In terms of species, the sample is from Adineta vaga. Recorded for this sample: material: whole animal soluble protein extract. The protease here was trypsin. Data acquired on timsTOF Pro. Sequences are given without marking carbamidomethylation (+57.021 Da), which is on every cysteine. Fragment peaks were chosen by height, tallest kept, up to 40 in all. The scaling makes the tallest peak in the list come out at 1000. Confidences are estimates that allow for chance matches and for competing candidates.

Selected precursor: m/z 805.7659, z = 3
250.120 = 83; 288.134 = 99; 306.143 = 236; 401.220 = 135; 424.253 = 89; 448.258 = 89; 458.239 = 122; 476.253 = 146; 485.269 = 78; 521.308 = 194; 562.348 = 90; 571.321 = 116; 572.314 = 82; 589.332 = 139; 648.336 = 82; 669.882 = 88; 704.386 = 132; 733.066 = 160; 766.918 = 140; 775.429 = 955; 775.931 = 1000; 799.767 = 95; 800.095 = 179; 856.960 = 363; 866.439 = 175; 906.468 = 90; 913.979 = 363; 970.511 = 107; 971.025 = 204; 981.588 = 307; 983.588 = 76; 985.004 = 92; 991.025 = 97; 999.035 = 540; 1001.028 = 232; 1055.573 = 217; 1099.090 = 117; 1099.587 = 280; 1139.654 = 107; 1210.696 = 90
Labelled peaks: 521.308 = y(5), 981.588 = y(9), 1139.654 = y(11), 1210.696 = y(12), 669.882 = y(13)(2+), 775.429 = y(15)(2+), 856.960 = y(16)(2+), 913.979 = y(17)(2+), 970.511 = y(18)(2+), 999.035 = y(19)(2+), 1055.573 = y(20)(2+), 1099.090 = y(21)(2+), 733.066 = y(21)(3+), 306.143 = b(3), 476.253 = b(5), 589.332 = b(6), 866.439 = b(8), 766.918 = y(15)-NH3(2+), 288.134 = b(3)-H2O, 401.220 = b(4)-H2O, 458.239 = b(5)-H2O, 571.321 = b(6)-H2O, 448.258 = a(5), 799.767 = precursor-H2O(3+), 800.095 = precursor-NH3(3+), 775.931 = y(15)(2+) iso1, 1099.587 = y(21)(2+) iso1
ID: AFSLGINYPNQASAPHLILGGFK [confident]
Modified residues: none; Chemical formula: C113H171N29O30; Monoisotopic mass: 2414.2747 Da; Precursor error: +0.5 ppm; Explained intensity: 82%; Neutral mass: 2414.276 Da; Residues whose order the peaks leave open: A1-F2, P9-N10, S13-A14, P15-I18, L19-K23